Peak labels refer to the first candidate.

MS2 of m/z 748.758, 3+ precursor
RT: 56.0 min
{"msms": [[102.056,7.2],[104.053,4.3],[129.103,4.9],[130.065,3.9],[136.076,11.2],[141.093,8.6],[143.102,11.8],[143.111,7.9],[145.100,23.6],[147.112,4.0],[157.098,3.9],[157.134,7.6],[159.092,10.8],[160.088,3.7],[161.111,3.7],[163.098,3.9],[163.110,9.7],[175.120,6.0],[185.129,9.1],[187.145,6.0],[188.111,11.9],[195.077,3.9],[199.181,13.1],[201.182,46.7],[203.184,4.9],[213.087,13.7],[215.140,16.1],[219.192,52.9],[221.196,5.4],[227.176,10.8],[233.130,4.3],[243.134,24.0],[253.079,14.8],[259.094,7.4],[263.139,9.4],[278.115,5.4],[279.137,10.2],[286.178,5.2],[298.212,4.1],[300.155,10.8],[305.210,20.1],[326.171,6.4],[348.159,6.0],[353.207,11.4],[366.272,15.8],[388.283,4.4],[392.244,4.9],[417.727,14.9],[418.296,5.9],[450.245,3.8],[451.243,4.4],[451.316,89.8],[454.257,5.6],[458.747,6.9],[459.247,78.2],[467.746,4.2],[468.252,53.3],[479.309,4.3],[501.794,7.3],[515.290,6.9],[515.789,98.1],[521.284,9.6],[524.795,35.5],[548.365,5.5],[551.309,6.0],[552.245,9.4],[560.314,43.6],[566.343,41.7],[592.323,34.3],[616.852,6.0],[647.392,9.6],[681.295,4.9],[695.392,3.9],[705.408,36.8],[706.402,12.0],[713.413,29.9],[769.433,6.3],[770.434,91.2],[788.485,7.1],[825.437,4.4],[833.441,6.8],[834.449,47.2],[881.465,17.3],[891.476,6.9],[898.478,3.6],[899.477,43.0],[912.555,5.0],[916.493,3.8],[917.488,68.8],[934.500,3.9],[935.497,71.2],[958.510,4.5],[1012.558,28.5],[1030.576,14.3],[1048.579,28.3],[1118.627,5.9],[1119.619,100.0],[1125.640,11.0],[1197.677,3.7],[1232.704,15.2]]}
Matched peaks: [(451.316, "y1"), (566.343, "y2"), (713.413, "y3"), (770.434, "y4"), (899.477, "y5"), (450.245, "y5(2+)"), (1012.558, "y6"), (1125.640, "y7"), (392.244, "b1"), (521.284, "b2"), (592.323, "b3"), (705.408, "b4"), (834.449, "b5"), (935.497, "b6"), (1048.579, "b7"), (1119.619, "b8"), (1232.704, "b9"), (881.465, "y5-H2O"), (917.488, "b6-H2O"), (1030.576, "b7-H2O"), (157.134, "AL-CO internal"), (185.129, "AL internal"), (187.145, "TL-CO internal"), (199.181, "IL-CO internal"), (215.140, "TL internal"), (227.176, "IL internal"), (243.134, "LE internal"), (286.178, "TLA internal"), (298.212, "LAI internal"), (300.155, "LEG internal"), (102.056, "imm(E)"), (305.210, "tag ion")]
Sequence: [iTRAQ8plex]-SEALETLAILEGFDK[iTRAQ8plex], 99%
Elemental formula: C87[13C]14H166N22[15N]2O32 | Calculated monoisotopic mass: 2243.2510 Da | Bond coverage: 14 of 14 | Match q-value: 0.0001 | Protein: Laminin subunit gamma-1 (C7M84_012048, A0A3R7NXU5) | Protein positions: 1033-1047 | Taxon: Penaeus vannamei | Order not shown by the fragments: none

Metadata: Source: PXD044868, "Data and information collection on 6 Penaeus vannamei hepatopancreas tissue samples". Derived from Penaeus vannamei. Sample details: material: hepatopancreas; treatment: white spot syndrome virus infection; time: 12 h post infection. Digestion was done with trypsin. Data acquired on Q Exactive HF.